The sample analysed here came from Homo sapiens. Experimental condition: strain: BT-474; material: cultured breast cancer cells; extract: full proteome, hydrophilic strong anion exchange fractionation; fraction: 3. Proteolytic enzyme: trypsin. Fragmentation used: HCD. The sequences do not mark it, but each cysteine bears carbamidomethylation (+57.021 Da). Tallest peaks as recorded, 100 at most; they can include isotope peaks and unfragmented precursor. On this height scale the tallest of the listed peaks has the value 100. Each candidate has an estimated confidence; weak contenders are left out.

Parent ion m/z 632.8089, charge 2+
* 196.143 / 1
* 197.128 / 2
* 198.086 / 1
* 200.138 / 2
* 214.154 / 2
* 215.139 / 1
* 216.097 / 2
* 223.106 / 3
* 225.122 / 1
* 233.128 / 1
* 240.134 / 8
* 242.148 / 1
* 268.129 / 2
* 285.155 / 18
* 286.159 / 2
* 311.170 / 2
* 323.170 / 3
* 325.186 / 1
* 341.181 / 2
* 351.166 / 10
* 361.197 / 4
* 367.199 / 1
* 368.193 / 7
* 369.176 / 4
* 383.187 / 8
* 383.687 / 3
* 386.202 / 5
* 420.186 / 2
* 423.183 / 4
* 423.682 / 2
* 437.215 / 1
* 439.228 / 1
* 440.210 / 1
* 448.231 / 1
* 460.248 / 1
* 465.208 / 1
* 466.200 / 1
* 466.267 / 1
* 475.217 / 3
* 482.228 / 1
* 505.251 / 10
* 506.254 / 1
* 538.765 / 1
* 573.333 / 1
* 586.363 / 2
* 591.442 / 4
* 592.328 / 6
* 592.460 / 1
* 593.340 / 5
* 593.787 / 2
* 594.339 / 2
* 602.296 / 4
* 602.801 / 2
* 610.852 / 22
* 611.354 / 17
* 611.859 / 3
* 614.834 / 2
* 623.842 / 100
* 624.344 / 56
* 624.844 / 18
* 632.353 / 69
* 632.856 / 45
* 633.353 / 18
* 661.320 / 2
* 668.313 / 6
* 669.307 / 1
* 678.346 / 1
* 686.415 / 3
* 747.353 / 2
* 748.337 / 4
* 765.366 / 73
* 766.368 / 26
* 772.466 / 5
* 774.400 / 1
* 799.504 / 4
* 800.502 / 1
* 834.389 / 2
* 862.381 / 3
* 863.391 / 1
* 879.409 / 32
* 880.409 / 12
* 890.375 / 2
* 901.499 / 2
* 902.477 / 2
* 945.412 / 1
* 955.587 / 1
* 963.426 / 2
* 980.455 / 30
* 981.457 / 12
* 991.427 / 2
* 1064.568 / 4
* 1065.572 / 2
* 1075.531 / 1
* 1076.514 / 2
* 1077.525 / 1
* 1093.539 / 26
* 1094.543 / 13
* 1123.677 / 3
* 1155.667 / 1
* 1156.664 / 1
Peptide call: (carb)-QLTNPYGSWR (0.99)
Formula: C56H81N17O17 | Monoisotopic mass: 1263.5996 Da | Error: +2.9 ppm | Bonds covered: 8 of 9 | Protein match: Large ribosomal subunit protein mL45 (MRPL45, Q9BRJ2) | Organism: Homo sapiens | Measured neutral mass: 1263.603 Da | Stretches of unproven order: W9-R10
Peak assignments: y6 at 765.37, y7 at 879.41, y8 at 980.46, y9 at 1093.54, y6 iso1 at 766.37, b2 at 285.16, y9 iso1 at 1094.54, y8 iso1 at 981.46, y7 iso1 at 880.41, y4 at 505.25, y6(2+) at 383.19, b3-18 at 368.19, y5 at 668.31, b3 at 386.20, b3-17 at 369.18, y2 at 361.20, y6-17 at 748.34, y7-17 at 862.38, y6(2+) iso1 at 383.69, y6-18 at 747.35, TN internal at 216.10, LT-18 internal at 197.13, y9-17 at 1076.51, y8-17 at 963.43, b2 iso1 at 286.16, b2-17 at 268.13, y9-17(2+) at 538.77, y3 at 448.23, y7(2+) at 440.21, y7-17 iso1 at 863.39, y4 iso1 at 506.25, y9-17 iso1 at 1077.53, LT internal at 215.14, TN-18 internal at 198.09, y9-18 at 1075.53